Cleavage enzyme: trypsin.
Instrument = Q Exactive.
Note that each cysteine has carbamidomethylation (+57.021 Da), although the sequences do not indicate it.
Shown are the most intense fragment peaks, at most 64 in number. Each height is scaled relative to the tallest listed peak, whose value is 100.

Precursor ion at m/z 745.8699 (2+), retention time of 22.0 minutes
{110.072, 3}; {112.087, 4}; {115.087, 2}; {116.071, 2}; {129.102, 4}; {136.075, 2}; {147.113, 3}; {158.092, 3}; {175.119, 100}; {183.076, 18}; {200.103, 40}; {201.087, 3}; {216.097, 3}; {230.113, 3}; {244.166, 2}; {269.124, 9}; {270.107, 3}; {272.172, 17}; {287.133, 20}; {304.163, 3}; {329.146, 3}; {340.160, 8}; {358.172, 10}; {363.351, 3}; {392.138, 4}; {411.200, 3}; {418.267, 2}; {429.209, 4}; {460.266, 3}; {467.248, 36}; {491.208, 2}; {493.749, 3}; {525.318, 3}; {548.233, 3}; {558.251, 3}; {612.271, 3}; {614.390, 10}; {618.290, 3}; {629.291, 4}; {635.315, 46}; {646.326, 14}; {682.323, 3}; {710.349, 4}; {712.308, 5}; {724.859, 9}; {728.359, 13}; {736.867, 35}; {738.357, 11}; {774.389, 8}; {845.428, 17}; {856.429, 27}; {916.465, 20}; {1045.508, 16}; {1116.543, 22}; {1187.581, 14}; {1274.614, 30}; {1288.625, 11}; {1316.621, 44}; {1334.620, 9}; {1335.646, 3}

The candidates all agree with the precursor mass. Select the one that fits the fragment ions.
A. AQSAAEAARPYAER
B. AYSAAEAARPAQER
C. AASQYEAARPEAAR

Answer: A
Matches among the b and y ions: 16 for A, 5 for B and 6 for C.

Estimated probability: 99%
Fragment assignments:
imm. R-NH3: 112.087
imm. Y: 136.075
y1-NH3: 158.092
y1: 175.119
b2-NH3: 183.076
b2: 200.103
int(AE): 201.087
int(QS): 216.097
int(SAA): 230.113
b3-H2O: 269.124
b3-NH3: 270.107
b3: 287.133
y2: 304.163
b4-H2O: 340.160
b4: 358.172
b5-H2O: 411.200
b5: 429.209
y8²⁺: 467.248
b6: 558.251
y5-NH3: 618.290
b7: 629.291
y5: 635.315
y12²⁺: 646.326
y13²⁺: 710.349
prec-H2O²⁺: 736.867
y6-NH3: 774.389
y7-NH3: 845.428
b9: 856.429
y8-NH3: 916.465
y9-NH3: 1045.508
b11: 1116.543
b12: 1187.581
y12-NH3: 1274.614
a13: 1288.625
b13: 1316.621